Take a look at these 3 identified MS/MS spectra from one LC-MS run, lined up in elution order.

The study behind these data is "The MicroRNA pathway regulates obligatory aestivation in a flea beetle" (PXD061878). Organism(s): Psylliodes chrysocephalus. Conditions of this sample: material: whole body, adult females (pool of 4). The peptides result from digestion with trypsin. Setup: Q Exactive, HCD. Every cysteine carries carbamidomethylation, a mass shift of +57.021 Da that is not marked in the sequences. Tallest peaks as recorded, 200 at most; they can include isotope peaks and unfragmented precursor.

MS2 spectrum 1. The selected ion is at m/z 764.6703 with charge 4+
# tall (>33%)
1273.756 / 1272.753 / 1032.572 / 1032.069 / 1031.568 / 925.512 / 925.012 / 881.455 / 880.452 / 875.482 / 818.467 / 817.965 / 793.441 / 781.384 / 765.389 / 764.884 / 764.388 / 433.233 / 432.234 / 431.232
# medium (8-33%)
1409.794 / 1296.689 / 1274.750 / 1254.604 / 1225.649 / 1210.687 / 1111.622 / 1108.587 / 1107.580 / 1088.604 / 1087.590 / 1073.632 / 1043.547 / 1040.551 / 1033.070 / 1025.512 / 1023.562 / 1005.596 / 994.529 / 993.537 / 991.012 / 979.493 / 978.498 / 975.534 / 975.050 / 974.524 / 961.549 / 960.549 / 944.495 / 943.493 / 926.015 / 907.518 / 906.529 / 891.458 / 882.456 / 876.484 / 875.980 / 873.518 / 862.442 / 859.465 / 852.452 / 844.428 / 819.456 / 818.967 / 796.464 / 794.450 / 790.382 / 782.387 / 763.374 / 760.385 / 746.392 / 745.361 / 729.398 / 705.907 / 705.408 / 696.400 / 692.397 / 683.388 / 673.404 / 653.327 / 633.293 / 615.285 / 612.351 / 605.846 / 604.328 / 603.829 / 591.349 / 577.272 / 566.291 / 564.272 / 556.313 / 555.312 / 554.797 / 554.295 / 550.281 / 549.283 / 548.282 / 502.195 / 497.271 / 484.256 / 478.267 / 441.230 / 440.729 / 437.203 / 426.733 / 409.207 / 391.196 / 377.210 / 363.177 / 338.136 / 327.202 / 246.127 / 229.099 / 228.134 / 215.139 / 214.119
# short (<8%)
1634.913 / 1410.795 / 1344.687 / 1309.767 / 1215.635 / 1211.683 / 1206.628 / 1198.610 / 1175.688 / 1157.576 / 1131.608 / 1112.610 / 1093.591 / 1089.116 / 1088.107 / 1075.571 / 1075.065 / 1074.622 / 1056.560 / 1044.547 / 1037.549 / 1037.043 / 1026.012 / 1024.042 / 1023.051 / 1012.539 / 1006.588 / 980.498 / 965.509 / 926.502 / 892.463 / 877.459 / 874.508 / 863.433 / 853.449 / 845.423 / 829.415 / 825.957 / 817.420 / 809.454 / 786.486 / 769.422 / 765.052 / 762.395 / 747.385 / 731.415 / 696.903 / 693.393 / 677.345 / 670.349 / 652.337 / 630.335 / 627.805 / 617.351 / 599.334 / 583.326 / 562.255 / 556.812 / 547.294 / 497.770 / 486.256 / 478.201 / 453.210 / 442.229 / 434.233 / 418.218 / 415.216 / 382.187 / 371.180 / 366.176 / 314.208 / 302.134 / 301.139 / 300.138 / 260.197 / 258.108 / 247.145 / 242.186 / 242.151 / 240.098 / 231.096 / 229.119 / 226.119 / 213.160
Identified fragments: 377.210 is y3, 478.267 is y4, 591.349 is y5, 692.397 is y6, 793.441 is y7, 906.529 is y8, 1005.596 is y9, 1175.688 is y11, 1272.753 is y12, 1409.794 is y13, 705.408 is y13²⁺, 1634.913 is y15, 817.965 is y15²⁺, 875.482 is y16²⁺, 925.012 is y17²⁺, 1031.568 is y19²⁺, 1088.107 is y20²⁺, 229.119 is b2, 366.176 is b3, 453.210 is b4, 566.291 is b5, 653.327 is b6, 781.384 is b7, 391.196 is b7²⁺, 880.452 is b8, 440.729 is b8²⁺, 993.537 is b9, 497.271 is b9²⁺, 1107.580 is b10, 554.295 is b10²⁺, 603.829 is b11²⁺, 1075.065 is b20²⁺, 1131.608 is b21²⁺, 696.400 is y13-H2O²⁺, 809.454 is y15-NH3²⁺, 1023.051 is y19-NH3²⁺, 548.282 is b5-H2O, 382.187 is b7-H2O²⁺, 862.442 is b8-H2O, 863.433 is b8-NH3, 852.452 is a8, 213.160 is internal VI, 214.119 is internal NV, 215.139 is internal IT, 226.119 is internal PQ, 228.134 is internal QV, 314.208 is internal VIT, 327.202 is internal VIN, 363.177 is internal PQH, 478.201 is internal DPQH, 630.335 is internal PQHPAV, 441.230 is b8²⁺ M+1, 497.770 is b9²⁺ M+1, 549.283 is b5-H2O M+1, 554.797 is b10²⁺ M+1, 604.328 is b11²⁺ M+1, 696.903 is y13-H2O²⁺ M+1, 705.907 is y13²⁺ M+1, 782.387 is b7 M+1, 794.450 is y7 M+1, 818.467 is y15²⁺ M+1, 818.967 is y15²⁺ M+2, 853.449 is a8 M+1, 875.980 is y16²⁺ M+1, 876.484 is y16²⁺ M+2, 881.455 is b8 M+1, 882.456 is b8 M+2, 925.512 is y17²⁺ M+1, 926.015 is y17²⁺ M+2, 1032.069 is y19²⁺ M+1, 1032.572 is y19²⁺ M+2, 1033.070 is y19²⁺ M+3, 1075.571 is b20²⁺ M+1, 1088.604 is y20²⁺ M+1, 1108.587 is b10 M+1, 1273.756 is y12 M+1, 1274.750 is y12 M+2, 1410.795 is y13 M+1
Top candidate: IDHSLSQVINVVDPQHPAVVITTITTTR selected as M+1 (confident)

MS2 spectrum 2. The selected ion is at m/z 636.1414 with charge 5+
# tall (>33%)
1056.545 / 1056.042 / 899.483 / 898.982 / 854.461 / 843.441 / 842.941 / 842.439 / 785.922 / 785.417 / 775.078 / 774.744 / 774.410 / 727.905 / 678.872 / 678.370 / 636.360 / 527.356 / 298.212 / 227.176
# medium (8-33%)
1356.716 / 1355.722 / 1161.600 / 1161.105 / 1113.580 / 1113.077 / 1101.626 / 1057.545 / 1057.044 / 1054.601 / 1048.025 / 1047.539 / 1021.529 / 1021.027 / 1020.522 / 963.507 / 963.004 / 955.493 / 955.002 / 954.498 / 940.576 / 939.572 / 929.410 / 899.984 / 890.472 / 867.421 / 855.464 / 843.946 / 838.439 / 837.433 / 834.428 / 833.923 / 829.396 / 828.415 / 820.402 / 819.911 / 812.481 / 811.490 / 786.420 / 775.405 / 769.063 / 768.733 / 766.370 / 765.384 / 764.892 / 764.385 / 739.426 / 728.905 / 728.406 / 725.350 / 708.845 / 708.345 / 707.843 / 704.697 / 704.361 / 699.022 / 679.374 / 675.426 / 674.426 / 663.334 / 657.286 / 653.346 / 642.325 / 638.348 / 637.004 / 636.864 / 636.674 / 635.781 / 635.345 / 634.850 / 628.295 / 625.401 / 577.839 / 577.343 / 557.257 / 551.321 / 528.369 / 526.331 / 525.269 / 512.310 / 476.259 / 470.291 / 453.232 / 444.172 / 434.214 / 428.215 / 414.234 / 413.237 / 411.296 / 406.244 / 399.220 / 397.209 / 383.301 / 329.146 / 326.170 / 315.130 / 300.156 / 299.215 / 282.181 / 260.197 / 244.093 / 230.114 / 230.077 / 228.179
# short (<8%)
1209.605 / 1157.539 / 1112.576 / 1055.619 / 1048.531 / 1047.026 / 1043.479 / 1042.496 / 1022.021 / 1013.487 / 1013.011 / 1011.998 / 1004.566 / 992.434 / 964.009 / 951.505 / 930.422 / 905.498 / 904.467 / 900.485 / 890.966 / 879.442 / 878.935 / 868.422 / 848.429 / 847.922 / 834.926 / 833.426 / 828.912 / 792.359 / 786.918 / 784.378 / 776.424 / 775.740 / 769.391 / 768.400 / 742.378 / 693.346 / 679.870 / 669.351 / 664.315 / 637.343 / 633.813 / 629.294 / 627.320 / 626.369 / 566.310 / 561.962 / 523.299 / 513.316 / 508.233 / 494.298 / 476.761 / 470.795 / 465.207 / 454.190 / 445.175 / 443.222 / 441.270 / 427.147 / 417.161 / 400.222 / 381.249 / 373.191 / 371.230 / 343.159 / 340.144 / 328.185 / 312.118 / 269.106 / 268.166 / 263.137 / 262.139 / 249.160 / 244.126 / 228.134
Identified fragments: 260.197 is y2, 527.356 is y5, 674.426 is y6, 811.490 is y7, 406.244 is y7²⁺, 939.572 is y8, 470.291 is y8²⁺, 1054.601 is y9, 577.343 is y10²⁺, 1355.722 is y12, 678.370 is y12²⁺, 727.905 is y13²⁺, 785.417 is y14²⁺, 842.439 is y15²⁺, 561.962 is y15³⁺, 898.982 is y16²⁺, 963.004 is y17²⁺, 1020.522 is y18²⁺, 1056.042 is y19²⁺, 704.361 is y19³⁺, 1112.576 is y20²⁺, 1161.105 is y21²⁺, 774.410 is y21³⁺, 227.176 is b2, 298.212 is b3, 411.296 is b4, 526.331 is b5, 625.401 is b6, 739.426 is b7, 854.461 is b8, 951.505 is b9, 776.424 is y14-H2O²⁺, 833.426 is y15-H2O²⁺, 833.923 is y15-NH3²⁺, 890.472 is y16-NH3²⁺, 954.498 is y17-NH3²⁺, 1011.998 is y18-NH3²⁺, 1047.026 is y19-H2O²⁺, 1047.539 is y19-NH3²⁺, 1209.605 is y22-H2O²⁺, 837.433 is b8-NH3, 383.301 is a4, 228.134 is internal LN, 230.077 is internal ND, 244.093 is internal DQ, 268.166 is internal PGL, 282.181 is internal PIA, 300.156 is internal AID, 315.130 is internal ADQ, 326.170 is internal DPI, 328.185 is internal IDV, 329.146 is internal DVN, 343.159 is internal LND, 381.249 is internal PGLL, 397.209 is internal DPIA, 413.237 is internal IAID, 417.161 is internal DVSD, 428.215 is internal IADQ, 444.172 is internal DVND, 525.269 is internal PIADQ, 638.348 is internal PIADQL, 228.179 is b2 M+1, 299.215 is b3 M+1, 445.175 is internal DVND M+1, 470.795 is y8²⁺ M+1, 675.426 is y6 M+1, 678.872 is y12²⁺ M+1, 679.374 is y12²⁺ M+2, 679.870 is y12²⁺ M+3, 704.697 is y19³⁺ M+1, 728.406 is y13²⁺ M+1, 728.905 is y13²⁺ M+2, 774.744 is y21³⁺ M+1, 775.078 is y21³⁺ M+2, 785.922 is y14²⁺ M+1, 786.420 is y14²⁺ M+2, 786.918 is y14²⁺ M+3, 834.428 is y15-NH3²⁺ M+1, 834.926 is y15-NH3²⁺ M+2, 838.439 is b8-NH3 M+1, 842.941 is y15²⁺ M+1, 843.441 is y15²⁺ M+2, 843.946 is y15²⁺ M+3, 855.464 is b8 M+1, 890.966 is y16-NH3²⁺ M+1, 899.483 is y16²⁺ M+1, 899.984 is y16²⁺ M+2, 900.485 is y16²⁺ M+3, 940.576 is y8 M+1, 955.002 is y17-NH3²⁺ M+1, 963.507 is y17²⁺ M+1, 964.009 is y17²⁺ M+2, 1021.027 is y18²⁺ M+1, 1021.529 is y18²⁺ M+2, 1056.545 is y19²⁺ M+1, 1057.044 is y19²⁺ M+2, 1057.545 is y19²⁺ M+3, 1113.077 is y20²⁺ M+1, 1113.580 is y20²⁺ M+2, 1161.600 is y21²⁺ M+1, 1356.716 is y12 M+1
Top candidate: LIAIDVNDPIADQLNDVSDVDKHFPGLLK selected as M+2 (confident)

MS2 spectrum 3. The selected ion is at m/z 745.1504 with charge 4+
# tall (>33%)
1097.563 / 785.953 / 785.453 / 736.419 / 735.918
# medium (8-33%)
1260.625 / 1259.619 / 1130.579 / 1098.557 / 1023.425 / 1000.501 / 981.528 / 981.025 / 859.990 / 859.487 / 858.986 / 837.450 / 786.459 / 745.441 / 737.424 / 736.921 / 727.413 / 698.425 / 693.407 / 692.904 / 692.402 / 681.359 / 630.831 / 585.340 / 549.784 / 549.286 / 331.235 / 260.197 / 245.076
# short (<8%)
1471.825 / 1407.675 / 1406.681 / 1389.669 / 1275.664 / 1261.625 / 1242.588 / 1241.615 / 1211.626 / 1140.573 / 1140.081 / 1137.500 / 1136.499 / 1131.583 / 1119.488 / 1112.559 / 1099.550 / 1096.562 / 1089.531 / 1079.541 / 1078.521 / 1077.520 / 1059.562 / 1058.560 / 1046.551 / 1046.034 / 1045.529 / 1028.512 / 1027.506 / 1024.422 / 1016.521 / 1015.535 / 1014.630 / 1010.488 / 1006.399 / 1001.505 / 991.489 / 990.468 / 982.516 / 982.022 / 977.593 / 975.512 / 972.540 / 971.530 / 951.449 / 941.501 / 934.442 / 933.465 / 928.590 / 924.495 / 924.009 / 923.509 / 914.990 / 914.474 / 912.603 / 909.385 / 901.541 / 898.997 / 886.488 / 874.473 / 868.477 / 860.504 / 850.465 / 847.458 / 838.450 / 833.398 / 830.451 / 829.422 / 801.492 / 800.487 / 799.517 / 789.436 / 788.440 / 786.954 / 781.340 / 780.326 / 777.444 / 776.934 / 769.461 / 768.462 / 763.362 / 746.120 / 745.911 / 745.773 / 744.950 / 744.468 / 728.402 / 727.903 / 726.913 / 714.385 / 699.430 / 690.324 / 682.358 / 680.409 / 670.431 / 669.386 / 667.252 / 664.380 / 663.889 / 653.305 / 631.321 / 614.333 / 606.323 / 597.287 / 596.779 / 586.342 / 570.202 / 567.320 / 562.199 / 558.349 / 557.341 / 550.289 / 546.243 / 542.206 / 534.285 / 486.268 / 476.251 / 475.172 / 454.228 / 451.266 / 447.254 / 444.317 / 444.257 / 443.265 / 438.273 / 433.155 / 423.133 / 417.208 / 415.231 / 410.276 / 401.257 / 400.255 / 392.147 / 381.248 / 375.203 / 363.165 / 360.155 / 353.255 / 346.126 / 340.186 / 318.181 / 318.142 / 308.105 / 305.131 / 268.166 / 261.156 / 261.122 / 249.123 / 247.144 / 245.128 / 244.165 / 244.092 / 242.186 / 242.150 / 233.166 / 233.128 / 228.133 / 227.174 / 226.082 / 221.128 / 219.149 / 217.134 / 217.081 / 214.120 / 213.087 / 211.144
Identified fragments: 260.197 is y2, 331.235 is y3, 444.317 is y4, 800.487 is y7, 928.590 is y8, 663.889 is y12²⁺, 692.402 is y13²⁺, 735.918 is y14²⁺, 858.986 is y16²⁺, 923.509 is y17²⁺, 981.025 is y18²⁺, 268.166 is b3, 381.248 is b4, 438.273 is b5, 585.340 is b6, 698.425 is b7, 785.453 is b8, 1130.579 is b11, 1259.619 is b12, 1406.681 is b13, 242.186 is y2-H2O, 726.913 is y14-H2O²⁺, 727.413 is y14-NH3²⁺, 776.934 is y15-NH3²⁺, 850.465 is y16-NH3²⁺, 914.990 is y17-NH3²⁺, 680.409 is b7-H2O, 1112.559 is b11-H2O, 1241.615 is b12-H2O, 1079.541 is b21-H2O²⁺, 353.255 is a4, 410.276 is a5, 557.341 is a6, 670.431 is a7, 211.144 is internal PL, 217.081 is internal ED-CO, 219.149 is internal FV-CO, 227.174 is internal IL, 242.150 is internal QI, 244.092 is internal DQ, 245.076 is internal ED, 247.144 is internal FV, 318.181 is internal LGF, 346.126 is internal TED, 392.147 is internal DEF, 433.155 is internal STED, 558.349 is a6 M+1, 586.342 is b6 M+1, 692.904 is y13²⁺ M+1, 693.407 is y13²⁺ M+2, 699.430 is b7 M+1, 736.419 is y14²⁺ M+1, 736.921 is y14²⁺ M+2, 737.424 is y14²⁺ M+3, 786.459 is b8 M+1, 801.492 is y7 M+1, 859.487 is y16²⁺ M+1, 859.990 is y16²⁺ M+2, 924.009 is y17²⁺ M+1, 981.528 is y18²⁺ M+1, 982.022 is y18²⁺ M+2, 982.516 is y18²⁺ M+3, 1131.583 is b11 M+1, 1260.625 is b12 M+1, 1261.625 is b12 M+2, 1407.675 is b13 M+1
Top candidate: LGPLGFLSTEDEFVSGNNGIKDQILALK selected as M+2 (confident)